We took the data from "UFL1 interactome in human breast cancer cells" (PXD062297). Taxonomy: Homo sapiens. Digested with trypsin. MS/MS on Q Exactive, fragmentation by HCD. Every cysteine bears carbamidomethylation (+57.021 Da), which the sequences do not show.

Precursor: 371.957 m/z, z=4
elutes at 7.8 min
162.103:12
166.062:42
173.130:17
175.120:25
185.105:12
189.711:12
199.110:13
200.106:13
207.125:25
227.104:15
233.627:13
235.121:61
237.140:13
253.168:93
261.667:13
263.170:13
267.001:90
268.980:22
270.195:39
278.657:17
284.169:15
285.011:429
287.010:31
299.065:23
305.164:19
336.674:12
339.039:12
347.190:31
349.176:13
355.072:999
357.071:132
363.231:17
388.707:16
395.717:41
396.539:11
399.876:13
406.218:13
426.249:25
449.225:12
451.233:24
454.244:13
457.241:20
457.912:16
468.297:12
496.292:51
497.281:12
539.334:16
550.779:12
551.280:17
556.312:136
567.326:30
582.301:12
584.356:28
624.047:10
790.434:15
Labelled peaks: y(6) = 556.312; y(6)^2+ = 278.657; y(7)^2+ = 347.190; y(8) = 790.434; y(8)^2+ = 395.717; y(13)^3+ = 457.912; b(2) = 270.195; b(4) = 496.292; b(5) = 567.326; b(5)^2+ = 284.169; y(9)-NH3^2+ = 451.233; y(11)-H2O^2+ = 550.779; y(11)-NH3^2+ = 551.280; b(2)-NH3 = 253.168; b(3)-H2O^2+ = 175.120; a(4) = 468.297; a(5) = 539.334
Peptide call: LRPEAQPHPSAGPK [99%]
Mods: none; Formula: C65H105N21O19; Calculated monoisotopic mass: 1483.7896 Da; Share of listed intensity explained: 21%; Bond coverage: 7 of 13; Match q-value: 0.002; Measured neutral mass: 1483.799 Da; Order not shown by the fragments: P3-E4, P9-K14